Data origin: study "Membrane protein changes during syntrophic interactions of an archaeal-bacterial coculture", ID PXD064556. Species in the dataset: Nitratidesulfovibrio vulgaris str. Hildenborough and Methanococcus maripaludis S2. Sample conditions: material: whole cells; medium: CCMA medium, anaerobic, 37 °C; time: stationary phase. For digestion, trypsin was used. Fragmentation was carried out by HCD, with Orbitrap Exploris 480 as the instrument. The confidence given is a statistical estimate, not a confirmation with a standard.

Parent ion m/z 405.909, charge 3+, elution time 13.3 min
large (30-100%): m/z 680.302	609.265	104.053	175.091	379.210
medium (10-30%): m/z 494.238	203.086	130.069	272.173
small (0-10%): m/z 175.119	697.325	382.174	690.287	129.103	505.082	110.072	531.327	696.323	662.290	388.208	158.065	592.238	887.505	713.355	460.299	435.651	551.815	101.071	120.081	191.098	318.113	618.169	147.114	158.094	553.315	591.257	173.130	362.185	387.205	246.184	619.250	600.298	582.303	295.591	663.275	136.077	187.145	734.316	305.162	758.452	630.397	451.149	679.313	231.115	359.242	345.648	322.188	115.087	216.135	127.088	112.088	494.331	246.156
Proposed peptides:
* ISKEQVATIAR - 90%
Modifications: none
Formula: C52H94N16O17
Monoisotopic mass: 1214.6983 Da
Bonds covered: 8 of 10
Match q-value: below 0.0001
Organism: Nitratidesulfovibrio vulgaris
Residues the ladder does not order: S2-K3, A7-T8
Fragment matches:
| m/z | ion |
|---|---|
| 101.071 | imm Q |
| 112.088 | imm R-NH3 |
| 158.094 | y1-NH3 |
| 173.130 | a2 |
| 175.119 | y1 |
| 246.156 | y2 |
| 359.242 | y3 |
| 531.327 | y5 |
| 551.815 | y10 2+ |
| 630.397 | y6 |
| 758.452 | y7 |
| 887.505 | y8 |